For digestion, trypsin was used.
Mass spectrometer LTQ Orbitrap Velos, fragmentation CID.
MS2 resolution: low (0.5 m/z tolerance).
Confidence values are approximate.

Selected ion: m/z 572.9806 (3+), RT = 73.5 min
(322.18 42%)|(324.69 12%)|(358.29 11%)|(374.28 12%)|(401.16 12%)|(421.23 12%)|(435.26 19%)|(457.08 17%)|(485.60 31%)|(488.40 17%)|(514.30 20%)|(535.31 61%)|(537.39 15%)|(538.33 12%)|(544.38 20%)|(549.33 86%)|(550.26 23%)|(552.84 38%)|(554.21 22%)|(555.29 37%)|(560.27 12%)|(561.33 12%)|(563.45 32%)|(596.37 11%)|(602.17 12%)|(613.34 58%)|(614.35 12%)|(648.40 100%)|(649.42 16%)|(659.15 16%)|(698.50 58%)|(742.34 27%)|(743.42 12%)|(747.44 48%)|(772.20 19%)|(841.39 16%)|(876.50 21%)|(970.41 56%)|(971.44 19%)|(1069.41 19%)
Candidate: ASNQLVEVEVVNIFR, probability 0.99
PTMs: none
Formula: C76H125N21O24
Calculated monoisotopic mass: 1715.9206 Da
Explained intensity: 81%
Measured neutral mass: 1715.920 Da
Residues whose order the peaks leave open: A1-Q4
Peaks accounted for: 322.18 y_2 +FR, 435.26 y_3 +I, 549.33 y_4 +N, 648.40 y_5 +V, 324.69 y_5 2+, 747.44 y_6 +V, 374.28 y_6 2+, 876.50 y_7 +E, 488.40 y_8 2+ +V, 552.84 y_9 2+ +E, 659.15 y_11 2+ +LV, 401.16 b_4, 514.30 b_5 +L, 613.34 b_6 +V, 742.34 b_7 +E, 841.39 b_8 +V, 421.23 b_8 2+, 970.41 b_9 +E, 485.60 b_9 2+, 1069.41 b_10 +V, 535.31 b_10 2+, 698.50 b_13 2+ +VNI, 772.20 b_14 2+ +F, 596.37 b_6-NH3, 550.26 y_4 iso1, 614.35 b_6 iso1, 649.42 y_5 iso1, 743.42 b_7 iso1, 971.44 b_9 iso1